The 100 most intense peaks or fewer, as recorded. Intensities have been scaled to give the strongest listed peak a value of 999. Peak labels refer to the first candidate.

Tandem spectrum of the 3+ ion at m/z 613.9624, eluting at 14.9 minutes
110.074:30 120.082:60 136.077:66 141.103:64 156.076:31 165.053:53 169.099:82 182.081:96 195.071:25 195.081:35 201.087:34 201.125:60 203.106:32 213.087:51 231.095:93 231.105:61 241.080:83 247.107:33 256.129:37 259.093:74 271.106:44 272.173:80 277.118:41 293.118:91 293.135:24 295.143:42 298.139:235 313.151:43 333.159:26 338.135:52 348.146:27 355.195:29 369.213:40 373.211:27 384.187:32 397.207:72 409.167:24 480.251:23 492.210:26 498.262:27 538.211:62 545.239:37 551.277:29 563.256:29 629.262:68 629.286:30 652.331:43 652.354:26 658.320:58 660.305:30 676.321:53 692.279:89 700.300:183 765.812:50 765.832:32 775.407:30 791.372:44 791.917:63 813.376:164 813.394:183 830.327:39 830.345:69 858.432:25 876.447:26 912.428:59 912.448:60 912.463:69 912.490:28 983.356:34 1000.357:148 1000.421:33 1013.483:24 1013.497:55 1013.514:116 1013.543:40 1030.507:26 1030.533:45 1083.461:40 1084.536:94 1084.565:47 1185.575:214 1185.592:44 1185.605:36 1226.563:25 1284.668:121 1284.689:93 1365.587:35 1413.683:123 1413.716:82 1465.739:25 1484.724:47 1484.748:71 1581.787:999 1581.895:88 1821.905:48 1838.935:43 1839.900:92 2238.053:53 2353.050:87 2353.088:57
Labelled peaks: 156.076 y1, 271.106 y2, 629.262 y5, 700.300 y6, 813.376 y7, 912.448 y8, 1013.497 y9, 1084.536 y10, 1185.592 y11, 1284.668 y12, 1413.683 y13, 1484.724 y14, 1581.787 y15, 259.093 b2, 241.080 b2-18, 338.135 b3-18, 409.167 b4-18, 538.211 b5-18, 231.095 a2, 298.139 internal-EPA, 397.207 internal-PAEV, 110.074 imm(H)
Match: EEPAEVTATVLASRDDH
Reliability: high
Elemental formula: C76H122N22O31; Calculated monoisotopic mass: 1838.8646 Da; Measured neutral mass: 1838.865 Da; Residues the ladder does not order: S13-D15

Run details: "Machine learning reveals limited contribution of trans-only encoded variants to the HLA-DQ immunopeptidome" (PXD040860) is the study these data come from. Organism(s): Homo sapiens. Sample conditions: run type: fraction series; strain: IHW09090; material: HLA-homozygous B lymphoblastoid cells; medium: RPMI with 15% fetal bovine serum and sodium pyruvate; extract: HLA-DQ-bound peptides (SPVL3 antibody affinity eluate); fraction: RP-HPLC fraction 20. No protease was used to prepare these peptides. Instrument of acquisition: TripleTOF 5600.